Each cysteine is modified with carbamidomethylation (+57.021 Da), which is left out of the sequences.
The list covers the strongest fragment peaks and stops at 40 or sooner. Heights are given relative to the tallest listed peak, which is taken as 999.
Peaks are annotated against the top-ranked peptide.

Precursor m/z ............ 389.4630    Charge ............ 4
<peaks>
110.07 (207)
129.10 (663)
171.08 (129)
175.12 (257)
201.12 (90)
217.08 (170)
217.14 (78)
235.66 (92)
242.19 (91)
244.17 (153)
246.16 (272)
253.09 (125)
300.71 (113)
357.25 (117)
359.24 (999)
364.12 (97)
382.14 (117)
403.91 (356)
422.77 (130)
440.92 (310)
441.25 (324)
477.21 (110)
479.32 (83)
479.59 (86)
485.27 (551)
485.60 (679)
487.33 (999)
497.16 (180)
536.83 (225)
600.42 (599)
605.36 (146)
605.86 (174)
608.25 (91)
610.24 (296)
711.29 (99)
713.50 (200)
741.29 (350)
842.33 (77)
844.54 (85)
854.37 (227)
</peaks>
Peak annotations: 110.07 imm. H | 175.12 y1 | 217.08 b2 | 235.66 y4-17^2+ | 242.19 LK internal | 244.17 y4^2+ | 246.16 y2 | 253.09 HD internal | 300.71 y5^2+ | 357.25 y6^2+ | 359.24 y3 | 364.12 DEH-18 internal | 382.14 DEH internal | 403.91 y10^3+ | 422.77 y7^2+ | 479.32 y8^2+ | 485.27 y12^3+ | 485.60 y12^3+ iso1 | 487.33 y4 | 497.16 DEHD internal | 536.83 y9^2+ | 600.42 y5 | 605.36 y10^2+ | 605.86 y10^2+ iso1 | 711.29 b6 | 713.50 y6 | 842.33 b7 | 844.54 y7
Ranking:
* TDEHDLMLLKLAR	very high, 99%
Modifications: none | Molecular formula: C67H115N19O21S | Theoretical neutral mass: 1553.8236 Da | Bonds covered: 12 of 12 | Protein: Kallikrein-10 (KLK10, O43240) | Position in protein: 133-145 | Taxon: Homo sapiens

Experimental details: Species sampled: Homo sapiens. Protein digestion was performed with trypsin. Fragmentation technique: HCD.